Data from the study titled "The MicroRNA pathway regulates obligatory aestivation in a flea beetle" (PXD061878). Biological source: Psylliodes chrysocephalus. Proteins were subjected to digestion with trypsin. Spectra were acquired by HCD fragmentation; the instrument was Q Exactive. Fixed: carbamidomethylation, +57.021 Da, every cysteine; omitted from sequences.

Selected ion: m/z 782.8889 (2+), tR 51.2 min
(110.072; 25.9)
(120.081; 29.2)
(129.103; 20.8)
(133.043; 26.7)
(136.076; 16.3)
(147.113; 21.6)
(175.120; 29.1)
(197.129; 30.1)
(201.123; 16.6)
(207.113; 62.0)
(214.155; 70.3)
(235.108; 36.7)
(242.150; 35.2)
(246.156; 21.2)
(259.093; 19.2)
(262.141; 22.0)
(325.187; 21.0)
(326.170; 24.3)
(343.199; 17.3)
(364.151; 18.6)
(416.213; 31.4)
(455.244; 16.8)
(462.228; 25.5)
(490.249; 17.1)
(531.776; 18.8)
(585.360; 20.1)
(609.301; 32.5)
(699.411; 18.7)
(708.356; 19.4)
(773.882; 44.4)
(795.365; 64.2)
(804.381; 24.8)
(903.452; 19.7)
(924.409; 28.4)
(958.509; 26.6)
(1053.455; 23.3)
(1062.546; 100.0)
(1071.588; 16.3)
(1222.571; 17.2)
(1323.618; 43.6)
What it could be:
* QITCPSGLAFDIDK | 99%
Chemical formula: C68H109N17O23S | Explained intensity: 47% | Taxon: Psylliodes chrysocephalus | Measured neutral mass: 1563.763 Da | Residues the ladder does not order: Q1-I2, P5-L8, A9-F10, D11-I12
Ions assigned:
120.081: immonium F
129.103: y1-H2O
133.043: immonium C(cam)
147.113: y1
214.155: a2
242.150: b2
262.141: y2
325.187: b3-H2O
326.170: b3-NH3
343.199: b3
490.249: y4
531.776: y10^2
708.356: y6
773.882: precursor-H2O^2
1062.546: y10
1222.571: y11
1323.618: y12